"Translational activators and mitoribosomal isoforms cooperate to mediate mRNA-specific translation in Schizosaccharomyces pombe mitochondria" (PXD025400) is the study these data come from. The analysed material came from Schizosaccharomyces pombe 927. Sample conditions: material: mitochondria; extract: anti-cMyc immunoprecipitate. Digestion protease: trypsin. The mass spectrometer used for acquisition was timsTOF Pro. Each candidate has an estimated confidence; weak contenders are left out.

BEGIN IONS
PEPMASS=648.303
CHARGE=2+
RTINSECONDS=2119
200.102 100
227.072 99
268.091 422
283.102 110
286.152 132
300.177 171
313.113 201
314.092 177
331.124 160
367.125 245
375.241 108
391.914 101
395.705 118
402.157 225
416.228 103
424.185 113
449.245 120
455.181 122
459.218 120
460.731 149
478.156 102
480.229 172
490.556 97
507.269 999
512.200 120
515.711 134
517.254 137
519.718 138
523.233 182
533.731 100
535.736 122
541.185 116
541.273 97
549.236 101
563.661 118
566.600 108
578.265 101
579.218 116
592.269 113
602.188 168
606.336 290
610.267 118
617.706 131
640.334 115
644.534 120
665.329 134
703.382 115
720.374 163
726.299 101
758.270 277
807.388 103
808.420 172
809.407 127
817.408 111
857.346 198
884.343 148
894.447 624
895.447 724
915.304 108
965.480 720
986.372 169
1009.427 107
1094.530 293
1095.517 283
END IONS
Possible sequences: {"NSEASSNVGFQR": "99%"}
Formula: C52H82N18O21 | Theoretical neutral mass: 1294.5902 Da | Cleavages seen: 6 of 11 | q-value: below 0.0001
Assignments: y4 at 507.27, y5 at 606.34, y6 at 720.37, y8 at 894.45, y9 at 965.48, y10 at 1094.53, b3 at 331.12, b4 at 402.16, y2-NH3 at 286.15, b3-H2O at 313.11, b3-NH3 at 314.09